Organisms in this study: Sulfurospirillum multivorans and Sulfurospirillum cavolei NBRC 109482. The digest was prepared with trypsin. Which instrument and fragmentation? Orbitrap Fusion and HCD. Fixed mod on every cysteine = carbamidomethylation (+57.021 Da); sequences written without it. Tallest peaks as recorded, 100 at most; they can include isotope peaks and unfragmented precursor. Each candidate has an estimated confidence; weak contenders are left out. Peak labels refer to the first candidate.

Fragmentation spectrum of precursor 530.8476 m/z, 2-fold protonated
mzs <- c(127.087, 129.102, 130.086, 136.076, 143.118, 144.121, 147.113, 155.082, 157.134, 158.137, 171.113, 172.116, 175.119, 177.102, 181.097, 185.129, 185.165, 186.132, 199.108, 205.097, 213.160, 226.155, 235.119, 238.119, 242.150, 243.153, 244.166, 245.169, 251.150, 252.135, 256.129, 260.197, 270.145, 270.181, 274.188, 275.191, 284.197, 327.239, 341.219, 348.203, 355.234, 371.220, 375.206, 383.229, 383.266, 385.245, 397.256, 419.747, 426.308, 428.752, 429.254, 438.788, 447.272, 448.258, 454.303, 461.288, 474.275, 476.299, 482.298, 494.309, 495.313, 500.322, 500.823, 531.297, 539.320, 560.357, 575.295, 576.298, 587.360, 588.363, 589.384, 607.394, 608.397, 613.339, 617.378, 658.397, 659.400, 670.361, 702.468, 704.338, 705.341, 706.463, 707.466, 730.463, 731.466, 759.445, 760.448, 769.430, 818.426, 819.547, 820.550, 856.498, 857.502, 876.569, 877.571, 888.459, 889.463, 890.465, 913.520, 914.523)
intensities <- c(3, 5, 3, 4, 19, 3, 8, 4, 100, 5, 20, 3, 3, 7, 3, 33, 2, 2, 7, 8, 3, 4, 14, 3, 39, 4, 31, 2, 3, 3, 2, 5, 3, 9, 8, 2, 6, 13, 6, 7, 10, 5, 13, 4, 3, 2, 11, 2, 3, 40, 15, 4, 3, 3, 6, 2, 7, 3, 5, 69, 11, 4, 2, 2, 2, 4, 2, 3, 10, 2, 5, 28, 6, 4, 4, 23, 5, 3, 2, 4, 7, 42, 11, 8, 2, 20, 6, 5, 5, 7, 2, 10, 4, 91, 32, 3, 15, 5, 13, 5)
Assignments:
y1	147.11
y2	260.20
y3	397.26
y4	494.31
y5	607.39
y6	706.46
y7	819.55
y8	876.57
y8^2+	438.79
b2	185.13
b3	242.15
b4	355.23
b5	454.30
y1-H2O	129.10
y1-NH3	130.09
y4-H2O	476.30
a2	157.13
a4	327.24
a5	426.31
internal IG-CO	143.12
internal IG	171.11
internal LV-CO	185.17
internal LV	213.16
internal PH	235.12
internal HL	251.15
internal GLV	270.18
internal IGL	284.20
internal LPH	348.20
internal IGLV	383.27
internal VLPH	447.27
internal LPHL	461.29
internal IG-CO 13C	144.12
a2 13C	158.14
internal IG 13C	172.12
b2 13C	186.13
b3 13C	243.15
y4 13C	495.31
y5 13C	608.40
y6 13C	707.47
y7 13C	820.55
y8 13C	877.57
Peptide: AIGLVLPHLK, probability 99%
Mods: none; Formula: C51H89N13O11; Error: +0.2 ppm; Share of listed intensity explained: 63%; Backbone bonds with an ion: 8 of 9; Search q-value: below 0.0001; Taxon: Sulfurospirillum multivorans; Neutral mass: 1059.681 Da; Order taken from the database: A1-I2
Apparently also in the isolation window: FGPTALVMPK, 2+, precursor 530.80. Ions: b2 205.10, y2 244.17, y3 375.21, y4 474.28, y5 587.36, y6 658.40, y7 759.45, y8 856.50, y9 913.52